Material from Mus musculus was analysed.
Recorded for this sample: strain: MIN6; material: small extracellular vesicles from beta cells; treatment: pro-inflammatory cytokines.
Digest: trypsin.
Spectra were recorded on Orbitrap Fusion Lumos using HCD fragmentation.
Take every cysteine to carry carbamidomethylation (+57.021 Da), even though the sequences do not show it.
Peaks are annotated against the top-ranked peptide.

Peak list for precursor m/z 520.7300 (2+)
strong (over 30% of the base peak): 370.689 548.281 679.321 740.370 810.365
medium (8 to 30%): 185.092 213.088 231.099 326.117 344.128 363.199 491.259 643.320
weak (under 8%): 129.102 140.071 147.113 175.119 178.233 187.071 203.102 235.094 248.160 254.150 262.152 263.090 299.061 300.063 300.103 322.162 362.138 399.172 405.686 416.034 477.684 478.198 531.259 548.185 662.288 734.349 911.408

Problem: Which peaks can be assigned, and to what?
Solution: [(175.12, "y1+ +R"), (262.15, "y2+ +S"), (363.20, "y3+ +T"), (491.26, "y4+ +Q"), (548.28, "y5+ +G"), (679.32, "y6+ +M"), (810.37, "y7+ +M"), (405.69, "y7++"), (911.41, "y8+ +T"), (231.10, "b2+ +ET"), (362.14, "b3+ +M"), (531.26, "y5-NH3+"), (662.29, "y6-NH3+"), (213.09, "b2-H2O+"), (344.13, "b3-H2O+"), (203.10, "a2+"), (235.09, "int. MM-CO"), (263.09, "int. MM")]

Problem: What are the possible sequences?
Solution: ETMMGQTSR
Assignment confidence: confident, 99%

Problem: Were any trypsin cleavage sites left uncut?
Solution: None.

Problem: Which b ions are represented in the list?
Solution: b2 and b3.